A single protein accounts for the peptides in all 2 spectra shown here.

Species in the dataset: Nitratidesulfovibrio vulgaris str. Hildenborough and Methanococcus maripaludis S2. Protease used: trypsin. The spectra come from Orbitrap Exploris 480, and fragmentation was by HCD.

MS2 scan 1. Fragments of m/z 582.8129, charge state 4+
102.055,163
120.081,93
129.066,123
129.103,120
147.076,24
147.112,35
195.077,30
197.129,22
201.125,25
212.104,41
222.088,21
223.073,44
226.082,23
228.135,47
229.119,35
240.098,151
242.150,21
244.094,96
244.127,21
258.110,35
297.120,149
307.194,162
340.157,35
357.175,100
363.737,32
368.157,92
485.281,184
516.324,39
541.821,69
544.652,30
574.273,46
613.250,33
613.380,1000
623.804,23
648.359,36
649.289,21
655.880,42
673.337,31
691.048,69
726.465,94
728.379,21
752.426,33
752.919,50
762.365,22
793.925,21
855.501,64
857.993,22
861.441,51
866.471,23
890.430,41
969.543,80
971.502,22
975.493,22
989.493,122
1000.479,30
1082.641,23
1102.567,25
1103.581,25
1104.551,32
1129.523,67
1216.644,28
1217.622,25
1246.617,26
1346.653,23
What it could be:
- EQGALDKFEEVLNEIPNVRK: 0.99
Peak assignments:
y5	613.380
y8(2+)	485.281
a1	102.055
y5(2+)	307.194
b2-18	240.098
b3-18	297.120
internal GA	129.066
y1-18	129.103
internal NE	244.094
y6	726.465
imm. F	120.081
b4-18	368.157
y8	969.543
y9(2+)	541.821
y18(3+)	691.048
b10-18	1129.523
y7	855.501
internal LN	228.135
b10(2+)	574.273
y11(2+)	655.880
internal PN	212.104
y4	516.324
y16(3+)	648.359
y1	147.112
b2	258.110
internal LD	229.119
y6(2+)	363.737
b9-18	1000.479
b11	1246.617
internal LD-28	201.125
y9	1082.641
b11(2+)	623.804
internal NE-18	226.082
y14(2+)	857.993
y13(2+)	793.925
internal GAL	242.150

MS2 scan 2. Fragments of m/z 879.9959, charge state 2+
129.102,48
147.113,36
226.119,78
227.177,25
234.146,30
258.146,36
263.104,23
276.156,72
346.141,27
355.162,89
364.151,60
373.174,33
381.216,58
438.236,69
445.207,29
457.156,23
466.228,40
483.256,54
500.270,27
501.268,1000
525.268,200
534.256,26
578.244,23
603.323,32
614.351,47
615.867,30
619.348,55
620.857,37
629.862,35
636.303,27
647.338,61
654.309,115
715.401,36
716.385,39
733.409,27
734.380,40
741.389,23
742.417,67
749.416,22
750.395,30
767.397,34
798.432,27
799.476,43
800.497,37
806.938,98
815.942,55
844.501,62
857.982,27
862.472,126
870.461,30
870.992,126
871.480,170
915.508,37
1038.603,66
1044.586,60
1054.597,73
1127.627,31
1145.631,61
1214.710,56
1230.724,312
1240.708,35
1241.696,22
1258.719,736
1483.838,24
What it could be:
- FLRGELKAETIPQEK: 0.99
Peak assignments:
y4	501.268
b11	1258.719
a11	1230.724
p-17(2+)	871.480
p-18(2+)	870.992
b14(2+)	806.938
internal PQE	355.162
internal PQ	226.119
y2	276.156
b13(2+)	742.417
b7	844.501
b10	1145.631
b9	1044.586
y4-18	483.256
y1-18	129.102
y5	614.351
b11-18(2+)	620.857
y1	147.113
y6	715.401
y2-18	258.146
b11(2+)	629.862
b11-18	1240.708
b5	603.323
b10-18	1127.627
b13-18(2+)	733.409
b14-17(2+)	798.432
b13	1483.838
b11-17	1241.696

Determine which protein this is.
Pyruvate carboxylase subunit B (pycB, Q6M0D1, Methanococcus maripaludis).

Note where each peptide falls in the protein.
EQGALDKFEEVLNEIPNVRK (309-328), FLRGELKAETIPQEK (439-453).

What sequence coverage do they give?
The peptides include 35 of the 569 residues of the protein (6%).